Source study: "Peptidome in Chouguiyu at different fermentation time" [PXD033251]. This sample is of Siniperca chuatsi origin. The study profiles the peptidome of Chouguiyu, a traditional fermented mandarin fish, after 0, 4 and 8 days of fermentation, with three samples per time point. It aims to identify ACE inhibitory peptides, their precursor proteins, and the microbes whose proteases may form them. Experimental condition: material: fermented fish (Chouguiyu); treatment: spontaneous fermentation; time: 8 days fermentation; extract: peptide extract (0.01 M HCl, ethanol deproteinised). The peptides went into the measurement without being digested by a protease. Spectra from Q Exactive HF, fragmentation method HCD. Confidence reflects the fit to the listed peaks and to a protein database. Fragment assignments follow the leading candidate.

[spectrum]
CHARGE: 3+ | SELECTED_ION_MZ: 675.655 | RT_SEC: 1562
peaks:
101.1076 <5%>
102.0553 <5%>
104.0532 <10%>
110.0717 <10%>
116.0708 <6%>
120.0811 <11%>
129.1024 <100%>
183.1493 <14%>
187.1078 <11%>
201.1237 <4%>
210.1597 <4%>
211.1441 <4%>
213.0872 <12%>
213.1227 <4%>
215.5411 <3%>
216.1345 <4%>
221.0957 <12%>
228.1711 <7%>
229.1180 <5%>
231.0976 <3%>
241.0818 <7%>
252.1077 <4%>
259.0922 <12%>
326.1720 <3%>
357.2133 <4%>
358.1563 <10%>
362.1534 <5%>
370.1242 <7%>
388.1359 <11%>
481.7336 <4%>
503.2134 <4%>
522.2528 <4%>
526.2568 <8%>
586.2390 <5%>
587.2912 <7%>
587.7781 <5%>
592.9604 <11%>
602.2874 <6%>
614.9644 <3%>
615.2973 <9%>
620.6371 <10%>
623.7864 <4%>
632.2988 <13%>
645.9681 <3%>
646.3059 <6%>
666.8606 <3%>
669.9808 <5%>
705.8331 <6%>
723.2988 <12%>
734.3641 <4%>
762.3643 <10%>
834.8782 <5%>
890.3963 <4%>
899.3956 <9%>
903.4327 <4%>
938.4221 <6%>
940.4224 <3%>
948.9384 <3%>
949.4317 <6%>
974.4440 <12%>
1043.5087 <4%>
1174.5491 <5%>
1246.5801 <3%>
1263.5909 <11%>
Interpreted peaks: 221.0957 -> y2, 358.1563 -> y3, 586.2390 -> y5, 723.2988 -> y6, 362.1534 -> y6 2+, 938.4221 -> y8, 526.2568 -> y9 2+, 1263.5909 -> y11, 632.2988 -> y11 2+, 705.8331 -> y12 2+, 834.8782 -> y14 2+, 899.3956 -> y15 2+, 948.9384 -> y16 2+, 228.1711 -> b2, 357.2133 -> b3, 615.2973 -> b5, 762.3643 -> b6, 974.4440 -> b8, 1174.5491 -> b10, 587.7781 -> b10 2+, 623.7864 -> y11-NH3 2+, 890.3963 -> y15-H2O 2+, 940.4224 -> y16-NH3 2+, 210.1597 -> b2-H2O, 211.1441 -> b2-NH3, 101.1076 -> a1, 669.9808 -> parent-NH3 3+, 201.1237 -> int. LS, 213.0872 -> int. PD, 216.1345 -> int. SK, 229.1180 -> int. VE, 231.0976 -> int. EE-CO, 241.0818 -> int. EE-H2O, 252.1077 -> int. HN, 259.0922 -> int. EE, 326.1720 -> int. PDL, 370.1242 -> int. EEE-H2O, 388.1359 -> int. EEE, 503.2134 -> int. EEFP, 102.0553 -> imm E, 104.0532 -> imm M, 110.0717 -> imm H, 120.0811 -> imm F, 949.4317 -> y16 2+ iso1
Proposed peptide: KVEEEFPDLSKHNNHMA [high]
Modifications: none | Theoretical neutral mass: 2023.9422 Da | Intensity explained: 59% | Bond coverage: 12 of 16 | From protein: creatine kinase (C7ASM1) | Location: 15-31 | Residues the ladder does not order: P7-D8, M16-A17